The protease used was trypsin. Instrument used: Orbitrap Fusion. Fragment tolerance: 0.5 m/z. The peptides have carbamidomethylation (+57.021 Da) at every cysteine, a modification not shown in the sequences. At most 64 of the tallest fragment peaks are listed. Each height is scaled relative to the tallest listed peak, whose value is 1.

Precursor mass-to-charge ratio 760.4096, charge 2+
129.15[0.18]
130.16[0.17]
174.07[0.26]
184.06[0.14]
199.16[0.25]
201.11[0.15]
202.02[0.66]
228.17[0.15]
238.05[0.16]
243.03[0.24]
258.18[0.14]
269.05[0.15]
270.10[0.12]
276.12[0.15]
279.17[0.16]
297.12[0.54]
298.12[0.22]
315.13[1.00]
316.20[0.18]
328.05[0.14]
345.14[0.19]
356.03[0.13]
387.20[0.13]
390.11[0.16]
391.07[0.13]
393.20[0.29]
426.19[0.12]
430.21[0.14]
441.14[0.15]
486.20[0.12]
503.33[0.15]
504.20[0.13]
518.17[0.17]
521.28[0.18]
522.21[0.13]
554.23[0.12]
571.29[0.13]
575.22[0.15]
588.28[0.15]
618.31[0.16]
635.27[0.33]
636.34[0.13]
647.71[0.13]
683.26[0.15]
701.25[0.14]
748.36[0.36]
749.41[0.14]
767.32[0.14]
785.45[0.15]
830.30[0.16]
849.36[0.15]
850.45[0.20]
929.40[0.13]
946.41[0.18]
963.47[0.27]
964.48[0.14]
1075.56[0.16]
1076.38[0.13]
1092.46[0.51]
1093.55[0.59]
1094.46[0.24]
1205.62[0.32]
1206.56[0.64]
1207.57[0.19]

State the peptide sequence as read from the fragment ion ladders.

At charge 2+, a precursor m/z of 760.4096 gives a neutral mass of 1518.805 Da.

The y series is read from the C-terminus and starts from water plus a proton (19.018):
y(n) 393.20: +374.18 = residues not identified by this step
y(n) 521.28: +128.08 = K/Q
y(n) 635.27: +113.99 = N
y(n) 748.36: +113.09 = L/I
y(n) 849.36: +101.00 = T
y(n) 963.47: +114.11 = N
y(n) 1092.46: +128.99 = E
y(n) 1205.62: +113.16 = L/I
Whole peptide (MH+) minus the last y ion: 314.19 = maybe K/Q + W; order not shown

b series (read from the N-terminus; start 1.007, a proton):
b2 202.02: +201.01 = maybe N + S; order not shown
b3 315.13: +113.11 = L/I

Result: [201.01]LLENTLN(K/Q)[374.18], incomplete where a mass is shown. Each L may be isoleucine.

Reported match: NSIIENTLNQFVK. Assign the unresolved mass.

Gap 201.01 -> NS (201.075)
Gap 374.18 -> FVK (374.232)
Total: 1518.804 Da calculated, 1518.805 Da from the precursor.

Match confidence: very strong
Matched peaks: y3 (393.20), y4 (521.28), y5 (635.27), y6 (748.36), y7 (849.36), y8 (963.47), y9 (1092.46), y10 (1205.62), b2 (202.02), b3 (315.13), y2-H2O (228.17), y4-H2O (503.33), y5-NH3 (618.31), y8-NH3 (946.41), b2-H2O (184.06), b3-H2O (297.12), a2 (174.07), y5 isotope (636.34), y6 isotope (749.41), y8 isotope (964.48)